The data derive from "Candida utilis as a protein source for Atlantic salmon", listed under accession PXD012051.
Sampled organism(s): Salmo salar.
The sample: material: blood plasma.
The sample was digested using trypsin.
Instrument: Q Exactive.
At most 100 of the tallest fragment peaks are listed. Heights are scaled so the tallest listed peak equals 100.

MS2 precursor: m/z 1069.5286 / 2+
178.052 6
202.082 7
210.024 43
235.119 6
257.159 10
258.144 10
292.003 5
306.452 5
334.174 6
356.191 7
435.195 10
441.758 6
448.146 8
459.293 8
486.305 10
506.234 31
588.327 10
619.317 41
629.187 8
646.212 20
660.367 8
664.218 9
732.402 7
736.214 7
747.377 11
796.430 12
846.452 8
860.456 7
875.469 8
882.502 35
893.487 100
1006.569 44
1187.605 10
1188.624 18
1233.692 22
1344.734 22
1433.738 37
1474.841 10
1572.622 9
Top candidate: SDMNSEIQNILPHAEAIQK, good, 90%
Chemical formula: C90H148N26O32S
Monoisotopic mass: 2137.0474 Da
Matched intensity: 62%
Backbone bonds with an ion: 8 of 18
Order taken from the database: S1-N4, S5-E6, I7-Q8, N9-I10, H13-A14, A16-K19
Fragment annotation: 459.293 y4, 588.327 y5 +E, 796.430 y7 +HA, 893.487 y8 +P, 1006.569 y9 +L, 1233.692 y11 +NI, 1474.841 y13 +IQ, 448.146 b4, 664.218 b6 +SE, 257.159 y2-H2O, 258.144 y2-NH3, 875.469 y8-H2O, 1344.734 y12-NH3, 646.212 b6-H2O, 202.082 internal NS, 235.119 internal PH, 356.191 internal IQN, 435.195 internal PHAE, 506.234 internal PHAEA, 619.317 internal PHAEAI